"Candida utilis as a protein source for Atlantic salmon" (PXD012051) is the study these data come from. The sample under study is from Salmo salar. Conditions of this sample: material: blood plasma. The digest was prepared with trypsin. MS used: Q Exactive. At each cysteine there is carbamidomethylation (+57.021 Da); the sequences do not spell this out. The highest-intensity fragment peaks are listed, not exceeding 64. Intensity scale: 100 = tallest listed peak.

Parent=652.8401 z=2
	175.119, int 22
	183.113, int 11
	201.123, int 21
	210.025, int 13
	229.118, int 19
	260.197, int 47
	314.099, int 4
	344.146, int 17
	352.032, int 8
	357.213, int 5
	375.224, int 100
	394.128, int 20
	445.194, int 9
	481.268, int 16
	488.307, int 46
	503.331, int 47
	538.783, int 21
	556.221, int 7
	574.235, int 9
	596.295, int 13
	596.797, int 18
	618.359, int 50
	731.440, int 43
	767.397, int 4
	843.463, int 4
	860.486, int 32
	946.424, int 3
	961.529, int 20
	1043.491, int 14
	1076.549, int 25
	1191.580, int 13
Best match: LDDTEIDKTVR (99%)
Molecular formula: C54H93N15O22 | Bond coverage: 8 of 10 | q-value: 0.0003 | Neutral mass: 1303.666 Da | Order taken from the database: K8-V10
Fragment assignments: 175.12 (y1); 201.12 (a2); 229.12 (b2); 344.15 (b3); 357.21 (int. IDK); 445.19 (b4); 481.27 (y8++); 503.33 (y4); 538.78 (y9++); 556.22 (b5-H2O); 574.24 (b5); 596.30 (y10++); 596.80 (y10++ 13C); 618.36 (y5); 731.44 (y6); 843.46 (y7-NH3); 860.49 (y7); 961.53 (y8); 1076.55 (y9); 1191.58 (y10)